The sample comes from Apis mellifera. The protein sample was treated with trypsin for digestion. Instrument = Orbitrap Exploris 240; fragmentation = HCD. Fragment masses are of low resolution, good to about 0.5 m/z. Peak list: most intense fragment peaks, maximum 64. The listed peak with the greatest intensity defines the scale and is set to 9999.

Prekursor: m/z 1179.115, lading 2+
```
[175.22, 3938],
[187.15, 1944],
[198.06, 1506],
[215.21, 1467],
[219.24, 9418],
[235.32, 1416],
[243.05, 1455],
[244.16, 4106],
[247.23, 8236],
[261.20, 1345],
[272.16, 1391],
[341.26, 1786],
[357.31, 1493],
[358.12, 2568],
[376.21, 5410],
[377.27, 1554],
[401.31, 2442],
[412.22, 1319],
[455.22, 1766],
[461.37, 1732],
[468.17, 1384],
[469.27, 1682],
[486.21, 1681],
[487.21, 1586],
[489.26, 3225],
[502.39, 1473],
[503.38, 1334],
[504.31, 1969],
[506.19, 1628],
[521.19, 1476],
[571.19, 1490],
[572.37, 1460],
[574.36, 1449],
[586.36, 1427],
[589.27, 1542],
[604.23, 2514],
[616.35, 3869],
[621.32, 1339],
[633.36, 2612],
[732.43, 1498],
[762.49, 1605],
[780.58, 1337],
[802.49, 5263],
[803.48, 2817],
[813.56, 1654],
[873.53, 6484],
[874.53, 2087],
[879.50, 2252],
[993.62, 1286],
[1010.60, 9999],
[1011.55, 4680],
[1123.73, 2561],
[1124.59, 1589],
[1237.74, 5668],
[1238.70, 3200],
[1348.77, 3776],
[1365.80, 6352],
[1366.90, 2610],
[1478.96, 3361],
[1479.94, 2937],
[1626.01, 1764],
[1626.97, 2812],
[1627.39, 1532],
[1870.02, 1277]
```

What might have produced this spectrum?
FVELDQFIQNLHAGENTIIR [high, 99%]

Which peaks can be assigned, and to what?
175.22 is y1, 401.31 is y3, 502.39 is y4, 616.35 is y5, 802.49 is y7, 873.53 is y8, 1010.60 is y9, 1123.73 is y10, 1237.74 is y11, 1365.80 is y12, 1478.96 is y13, 1626.01 is y14, 813.56 is y14++, 247.23 is b2, 376.21 is b3, 489.26 is b4, 604.23 is b5, 732.43 is b6, 879.50 is b7, 993.62 is y9-NH3, 1348.77 is y12-NH3, 586.36 is b5-H2O, 219.24 is a2, 461.37 is a4, 377.27 is b3 isotope, 803.48 is y7 isotope, 874.53 is y8 isotope, 1011.55 is y9 isotope, 1124.59 is y10 isotope, 1238.70 is y11 isotope, 1366.90 is y12 isotope, 1479.94 is y13 isotope

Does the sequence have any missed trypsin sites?
It has none.